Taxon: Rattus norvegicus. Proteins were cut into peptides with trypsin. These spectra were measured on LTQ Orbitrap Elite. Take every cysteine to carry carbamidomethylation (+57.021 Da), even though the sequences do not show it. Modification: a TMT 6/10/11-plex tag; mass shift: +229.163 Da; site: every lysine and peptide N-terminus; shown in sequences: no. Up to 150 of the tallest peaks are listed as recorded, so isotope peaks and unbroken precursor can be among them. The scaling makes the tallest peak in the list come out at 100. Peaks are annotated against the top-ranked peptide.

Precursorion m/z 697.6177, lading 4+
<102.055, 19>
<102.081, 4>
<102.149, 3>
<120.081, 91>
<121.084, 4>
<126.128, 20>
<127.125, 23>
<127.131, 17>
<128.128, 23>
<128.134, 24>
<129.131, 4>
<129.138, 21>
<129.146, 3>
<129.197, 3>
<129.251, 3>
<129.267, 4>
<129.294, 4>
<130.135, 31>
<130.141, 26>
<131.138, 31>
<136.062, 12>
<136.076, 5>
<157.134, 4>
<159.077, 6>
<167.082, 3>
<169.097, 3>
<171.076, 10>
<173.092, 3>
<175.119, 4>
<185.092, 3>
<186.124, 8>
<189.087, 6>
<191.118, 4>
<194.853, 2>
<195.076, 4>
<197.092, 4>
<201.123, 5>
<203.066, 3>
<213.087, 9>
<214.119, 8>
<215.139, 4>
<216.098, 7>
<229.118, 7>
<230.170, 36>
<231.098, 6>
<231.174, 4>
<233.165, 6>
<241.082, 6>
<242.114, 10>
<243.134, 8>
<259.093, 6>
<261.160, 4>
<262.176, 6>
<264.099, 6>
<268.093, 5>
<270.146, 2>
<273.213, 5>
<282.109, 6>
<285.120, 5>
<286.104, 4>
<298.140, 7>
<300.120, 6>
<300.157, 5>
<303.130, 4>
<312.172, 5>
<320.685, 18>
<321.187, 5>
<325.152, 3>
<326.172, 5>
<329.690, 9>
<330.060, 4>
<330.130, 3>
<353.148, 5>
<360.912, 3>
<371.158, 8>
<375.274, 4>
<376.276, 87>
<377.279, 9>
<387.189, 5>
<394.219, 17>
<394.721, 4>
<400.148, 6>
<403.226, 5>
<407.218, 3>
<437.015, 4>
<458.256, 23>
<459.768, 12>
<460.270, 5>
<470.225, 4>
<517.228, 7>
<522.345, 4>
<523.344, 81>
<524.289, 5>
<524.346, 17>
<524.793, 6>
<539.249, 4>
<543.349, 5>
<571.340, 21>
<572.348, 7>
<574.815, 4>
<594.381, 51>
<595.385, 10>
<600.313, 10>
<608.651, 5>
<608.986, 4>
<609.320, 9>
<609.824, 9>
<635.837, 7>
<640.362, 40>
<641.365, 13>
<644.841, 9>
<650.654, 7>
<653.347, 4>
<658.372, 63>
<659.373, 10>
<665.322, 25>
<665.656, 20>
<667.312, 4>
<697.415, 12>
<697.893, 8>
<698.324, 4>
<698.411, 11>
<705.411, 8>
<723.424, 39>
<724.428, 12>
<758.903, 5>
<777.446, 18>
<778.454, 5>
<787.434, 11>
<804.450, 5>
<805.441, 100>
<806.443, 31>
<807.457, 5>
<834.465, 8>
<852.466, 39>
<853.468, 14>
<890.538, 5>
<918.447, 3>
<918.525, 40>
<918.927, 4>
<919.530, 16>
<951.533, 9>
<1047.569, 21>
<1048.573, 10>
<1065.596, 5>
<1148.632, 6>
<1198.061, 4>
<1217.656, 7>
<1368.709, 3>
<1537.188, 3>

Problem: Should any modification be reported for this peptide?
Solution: No, none.

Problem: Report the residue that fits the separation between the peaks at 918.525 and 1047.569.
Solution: The gap comes to 129.044. The residue that fits is glutamate (E), residue mass 129.043.

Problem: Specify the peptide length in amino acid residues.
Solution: 21 residues.

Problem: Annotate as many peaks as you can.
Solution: 102.055 is immonium E, 120.081 is immonium F, 121.084 is immonium F isotope, 126.128 is reporter ion, 127.125 is reporter ion, 127.131 is reporter ion, 128.128 is reporter ion, 128.134 is reporter ion, 129.131 is reporter ion, 129.138 is reporter ion, 130.135 is reporter ion, 130.141 is reporter ion, 131.138 is reporter ion, 159.077 is SA internal, 171.076 is TS-H2O internal, 186.124 is NV-CO internal, 189.087 is TS internal, 201.123 is LS internal, 203.066 is DS internal, 213.087 is ET-H2O internal, 214.119 is NV internal, 215.139 is IE-CO internal, 216.098 is TN internal, 229.118 is LD internal, 230.170 is whole tag, 231.098 is ET internal, 231.174 is whole tag isotope, 233.165 is FI-CO internal, 241.082 is EE-H2O internal, 243.134 is IE internal, 259.093 is EE internal, 261.160 is FI internal, 262.176 is y_2 2+, 285.120 is STN-H2O internal, 300.157 is ALD internal, 303.130 is STN internal, 330.130 is EEA internal, 376.276 is y_1, 377.279 is y_1 isotope, 387.189 is SALD internal, 458.256 is b_2, 523.344 is y_2, 524.289 is y_7-H2O 2+, 524.346 is y_2 isotope, 524.793 is y_7-H2O 2+ isotope, 543.349 is a_3, 571.340 is b_3, 572.348 is b_3 isotope, 574.815 is y_8-H2O 2+, 594.381 is y_3, 595.385 is y_3 isotope, 640.362 is b_4-H2O, 641.365 is b_4-H2O isotope, 658.372 is b_4, 659.373 is b_4 isotope, 705.411 is y_4-H2O, 723.424 is y_4, 724.428 is y_4 isotope, 777.446 is a_5, 778.454 is a_5 isotope, 787.434 is b_5-H2O, 805.441 is b_5, 806.443 is b_5 isotope, 852.466 is y_5, 853.468 is y_5 isotope, 918.525 is b_6, 919.530 is b_6 isotope, 951.533 is y_6, 1047.569 is b_7, 1048.573 is b_7 isotope

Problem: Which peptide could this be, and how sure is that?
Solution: NNLSFIETSALDSTNVEEAFK 0.99

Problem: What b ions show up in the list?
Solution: b2, b3, b4, b5, b6 and b7.

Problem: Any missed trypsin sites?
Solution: No site was missed.